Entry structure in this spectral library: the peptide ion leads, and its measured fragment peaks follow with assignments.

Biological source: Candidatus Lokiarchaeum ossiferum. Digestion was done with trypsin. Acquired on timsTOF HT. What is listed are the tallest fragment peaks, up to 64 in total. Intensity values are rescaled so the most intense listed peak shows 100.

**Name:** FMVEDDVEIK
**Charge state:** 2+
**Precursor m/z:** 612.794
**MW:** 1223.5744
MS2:
222.100 : 6
251.118 : 13 = a2
260.196 : 5 = y2
279.112 : 31 = b2
311.171 : 4
316.091 : 9
318.180 : 5
348.232 : 11
360.103 : 5 = int(EDD)
368.219 : 6
368.722 : 9
372.132 : 5
375.237 : 5
378.090 : 6
389.242 : 6 = y3
404.759 : 6
433.208 : 11
436.294 : 7
442.211 : 7
448.291 : 5
458.289 : 6
459.168 : 5 = int(VEDD)
475.285 : 13
488.300 : 12 = y4
494.238 : 5
570.303 : 4
588.205 : 6
588.309 : 7
588.316 : 5
588.369 : 20
590.219 : 8
602.316 : 6
605.304 : 8
620.196 : 9
630.287 : 6
634.336 : 7
637.311 : 6
649.306 : 5
662.344 : 7
672.333 : 5
681.318 : 4
685.332 : 4
687.286 : 11
688.273 : 7
718.361 : 11 = y6
719.352 : 6
723.400 : 6
753.502 : 5
792.466 : 5
801.380 : 5
815.487 : 5
829.393 : 5 = y7-18
829.402 : 4
847.386 : 9
847.408 : 51 = y7
850.329 : 5
941.438 : 5
946.441 : 7
946.469 : 100 = y8
946.491 : 11
954.606 : 6
1077.501 : 6
1077.512 : 8 = y9
1078.531 : 6
Chance of being right: 99%

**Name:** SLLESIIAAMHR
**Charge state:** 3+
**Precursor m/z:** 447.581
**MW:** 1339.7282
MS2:
173.114 : 5
215.135 : 5
253.189 : 4
264.139 : 4
284.158 : 11
294.139 : 7
306.982 : 4
312.151 : 7
312.157 : 4
312.181 : 8 = y2
315.198 : 4
330.162 : 5
330.172 : 4
330.178 : 5
349.184 : 10
349.690 : 11 = y6^2
381.878 : 7
383.226 : 6
391.224 : 4
397.243 : 5
411.184 : 4 = int(AAMH)
425.238 : 12 = b4-18
426.192 : 8 = y3-17
429.194 : 4
443.211 : 8 = y3
443.252 : 18 = b4
494.258 : 5
496.277 : 4
505.266 : 6 = y9-18^2
506.274 : 14
514.255 : 29 = y4
514.284 : 8
514.291 : 4
515.176 : 4
515.272 : 5
561.828 : 5
569.265 : 4
570.273 : 4
570.814 : 4 = y10^2
571.821 : 11
575.807 : 4
582.358 : 4
585.271 : 6
585.292 : 100 = y5
585.309 : 9
587.290 : 24
607.339 : 4
610.368 : 4
628.377 : 4
638.311 : 5
638.811 : 6
643.362 : 6 = b6
645.329 : 4
698.376 : 97 = y6
699.367 : 17
699.391 : 4
744.228 : 5
811.456 : 9 = y7
812.445 : 6
871.463 : 5
898.494 : 38 = y8
969.485 : 4
1027.533 : 4 = y9
1027.547 : 4
Chance of being right: 99%

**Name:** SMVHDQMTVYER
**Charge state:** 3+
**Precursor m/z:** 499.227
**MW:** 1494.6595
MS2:
237.131 : 6
273.012 : 8
304.147 : 7
304.162 : 11 = y2
322.049 : 7
345.134 : 6
353.163 : 8
355.159 : 9
363.145 : 8
370.153 : 6
382.644 : 7
399.694 : 8 = y6^2
400.674 : 9
432.703 : 10
433.682 : 8
438.192 : 6
443.678 : 6
451.186 : 5
455.205 : 9 = b4
457.190 : 7
467.220 : 52 = y3
467.232 : 5
467.238 : 6
468.234 : 8
470.225 : 7
487.239 : 7
492.233 : 6
493.561 : 8 = p-17^3
505.751 : 8
513.190 : 7
542.198 : 6
543.253 : 6
548.266 : 6
566.238 : 6
566.290 : 47 = y4
568.292 : 6
568.311 : 10
569.564 : 7
570.237 : 21 = b5
581.266 : 6
581.755 : 6
587.263 : 12
589.248 : 6
589.834 : 6
612.273 : 5
631.752 : 7
639.259 : 8
639.287 : 5
639.303 : 26 = y10^2
640.802 : 10
667.341 : 100 = y5
692.844 : 8
698.289 : 46 = b6
698.302 : 17
698.310 : 10
699.272 : 6
765.322 : 6
811.308 : 8 = b7-18
829.326 : 10 = b7
829.342 : 12
831.336 : 6
912.377 : 10 = b8-18
927.438 : 7
1041.470 : 8 = y8
Chance of being right: 99%

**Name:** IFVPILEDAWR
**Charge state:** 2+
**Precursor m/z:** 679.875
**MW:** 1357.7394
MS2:
211.141 : 1
233.106 : 1
233.164 : 8 = a2
242.140 : 1
261.157 : 26 = b2
262.165 : 2
326.160 : 2
360.223 : 7 = b3
361.198 : 2 = y2
361.237 : 2
376.152 : 2
389.197 : 4
423.300 : 1 = int(VPIL)
433.232 : 4
433.245 : 2
439.257 : 2
478.226 : 2
497.258 : 3
500.267 : 62 = y8^2
511.278 : 2
538.162 : 1
541.384 : 1
547.266 : 3 = y4
547.278 : 2
549.793 : 4
549.806 : 12 = y9^2
550.278 : 2
554.253 : 1
568.295 : 1 = int(PILED)
601.388 : 2
606.798 : 3
616.251 : 1
618.343 : 2
629.279 : 1
642.338 : 1
665.849 : 1
667.418 : 1
676.306 : 2 = y5
676.313 : 1
683.422 : 1
684.452 : 2
713.319 : 1
789.388 : 26 = y6
790.411 : 4
799.428 : 2
812.518 : 1
825.421 : 1
841.519 : 2
842.520 : 2
902.463 : 2
902.475 : 5 = y7
940.600 : 1
967.472 : 2
999.488 : 2
999.525 : 100 = y8
999.565 : 2
1000.446 : 2
1001.507 : 6
1098.587 : 7 = y9
1098.604 : 2
1100.007 : 2
1100.611 : 2
1174.689 : 2
1245.666 : 1 = y10
Chance of being right: 99%

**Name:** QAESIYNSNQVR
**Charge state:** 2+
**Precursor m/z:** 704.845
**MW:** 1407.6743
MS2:
274.178 : 4
274.185 : 3 = y2
302.170 : 3
311.167 : 4
329.142 : 5 = b3
371.157 : 4
380.162 : 5
381.131 : 3
381.138 : 7
388.177 : 3
393.140 : 3
398.165 : 6 = b4-18
399.151 : 9 = b4-17
400.111 : 3
416.179 : 8 = b4
484.239 : 3
493.232 : 6 = int(ESIY)
493.249 : 3
494.224 : 26
497.260 : 3 = y8^2
501.264 : 3
511.250 : 11 = b5-18
512.233 : 11 = b5-17
516.290 : 3 = y4
530.266 : 3
531.772 : 3 = y9-18^2
570.734 : 3
580.753 : 3
594.758 : 4
595.237 : 3
595.789 : 3
603.320 : 25 = y5
604.239 : 3
642.282 : 4
644.284 : 3
664.815 : 3
674.306 : 7 = b6-18
675.287 : 3 = b6-17
676.571 : 4
678.824 : 6
684.847 : 3
687.332 : 3
687.819 : 7
687.861 : 4
695.841 : 100 = p-18^2
695.865 : 3
696.248 : 3
696.315 : 6
697.332 : 3
706.856 : 3
717.365 : 43 = y6
718.381 : 4
816.433 : 3
847.369 : 3
863.403 : 15 = y7-17
880.428 : 70 = y7
993.491 : 5
993.519 : 15 = y8
1080.513 : 4
1080.540 : 23 = y9
1081.558 : 6
1209.579 : 12 = y10
1210.596 : 13
1281.620 : 3
Chance of being right: 99%